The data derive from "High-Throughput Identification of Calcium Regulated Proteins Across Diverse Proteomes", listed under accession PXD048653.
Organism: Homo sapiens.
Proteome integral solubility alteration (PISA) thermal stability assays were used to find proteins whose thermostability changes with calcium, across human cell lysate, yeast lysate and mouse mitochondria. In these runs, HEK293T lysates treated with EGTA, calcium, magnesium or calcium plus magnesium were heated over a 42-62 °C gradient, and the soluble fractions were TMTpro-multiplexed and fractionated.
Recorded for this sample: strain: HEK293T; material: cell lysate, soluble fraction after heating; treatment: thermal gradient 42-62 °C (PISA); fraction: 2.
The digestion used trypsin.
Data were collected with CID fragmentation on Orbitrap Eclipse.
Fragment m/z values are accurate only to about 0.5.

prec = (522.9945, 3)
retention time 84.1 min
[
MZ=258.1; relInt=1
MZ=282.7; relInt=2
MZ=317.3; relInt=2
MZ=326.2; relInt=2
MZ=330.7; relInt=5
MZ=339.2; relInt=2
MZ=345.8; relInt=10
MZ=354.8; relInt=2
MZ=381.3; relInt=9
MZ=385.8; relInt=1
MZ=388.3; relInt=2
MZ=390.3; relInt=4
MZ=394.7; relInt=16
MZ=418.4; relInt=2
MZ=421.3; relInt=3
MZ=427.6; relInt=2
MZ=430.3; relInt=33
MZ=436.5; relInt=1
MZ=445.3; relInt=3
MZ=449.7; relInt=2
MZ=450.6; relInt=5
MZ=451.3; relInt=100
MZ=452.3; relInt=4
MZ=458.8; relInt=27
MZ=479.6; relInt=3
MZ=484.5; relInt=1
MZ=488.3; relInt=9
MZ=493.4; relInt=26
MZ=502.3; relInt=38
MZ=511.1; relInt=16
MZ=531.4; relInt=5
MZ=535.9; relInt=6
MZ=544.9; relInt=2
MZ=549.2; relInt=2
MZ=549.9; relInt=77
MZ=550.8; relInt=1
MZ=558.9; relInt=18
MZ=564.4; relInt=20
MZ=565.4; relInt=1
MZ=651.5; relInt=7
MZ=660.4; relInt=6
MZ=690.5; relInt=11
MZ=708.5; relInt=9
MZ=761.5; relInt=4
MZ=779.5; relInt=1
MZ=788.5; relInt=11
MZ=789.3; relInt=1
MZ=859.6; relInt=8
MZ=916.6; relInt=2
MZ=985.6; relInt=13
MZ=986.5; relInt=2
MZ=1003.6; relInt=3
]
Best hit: [TMTpro]-LLEQAGSLK[TMTpro] (near certain)
Formula: C58[13C]14H125N13[15N]4O20; Calculated monoisotopic mass: 1565.9638 Da; Share of listed intensity explained: 87%; Bond coverage: 8 of 8; Observed mass: 1565.962 Da; Order not fixed by the main ion series: none
Ion assignments:
[
MZ=258.1; relInt=1; ann=?
MZ=282.7; relInt=2; ann=?
MZ=317.3; relInt=2; ann=?
MZ=326.2; relInt=2; ann=?
MZ=330.7; relInt=5; ann=b3^2+
MZ=339.2; relInt=2; ann=?
MZ=345.8; relInt=10; ann=y4-18^2+
MZ=354.8; relInt=2; ann=?
MZ=381.3; relInt=9; ann=y5-18^2+
MZ=385.8; relInt=1; ann=?
MZ=388.3; relInt=2; ann=?
MZ=390.3; relInt=4; ann=?
MZ=394.7; relInt=16; ann=b4^2+
MZ=418.4; relInt=2; ann=b1
MZ=421.3; relInt=3; ann=b5-18^2+
MZ=427.6; relInt=2; ann=?
MZ=430.3; relInt=33; ann=b5^2+
MZ=436.5; relInt=1; ann=?
MZ=445.3; relInt=3; ann=y6-18^2+
MZ=449.7; relInt=2; ann=?
MZ=450.6; relInt=5; ann=?
MZ=451.3; relInt=100; ann=y1
MZ=452.3; relInt=4; ann=y1 isotope
MZ=458.8; relInt=27; ann=b6^2+
MZ=479.6; relInt=3; ann=?
MZ=484.5; relInt=1; ann=?
MZ=488.3; relInt=9; ann=?
MZ=493.4; relInt=26; ann=b7-18^2+
MZ=502.3; relInt=38; ann=b7^2+
MZ=511.1; relInt=16; ann=?
MZ=531.4; relInt=5; ann=b2
MZ=535.9; relInt=6; ann=?
MZ=544.9; relInt=2; ann=?
MZ=549.2; relInt=2; ann=?
MZ=549.9; relInt=77; ann=b8-18^2+
MZ=550.8; relInt=1; ann=?
MZ=558.9; relInt=18; ann=b8^2+
MZ=564.4; relInt=20; ann=y2
MZ=565.4; relInt=1; ann=y2 isotope
MZ=651.5; relInt=7; ann=y3
MZ=660.4; relInt=6; ann=b3
MZ=690.5; relInt=11; ann=y4-18
MZ=708.5; relInt=9; ann=y4
MZ=761.5; relInt=4; ann=y5-18
MZ=779.5; relInt=1; ann=y5
MZ=788.5; relInt=11; ann=b4
MZ=789.3; relInt=1; ann=b4 isotope
MZ=859.6; relInt=8; ann=b5
MZ=916.6; relInt=2; ann=b6
MZ=985.6; relInt=13; ann=b7-18
MZ=986.5; relInt=2; ann=b7-18 isotope
MZ=1003.6; relInt=3; ann=b7
]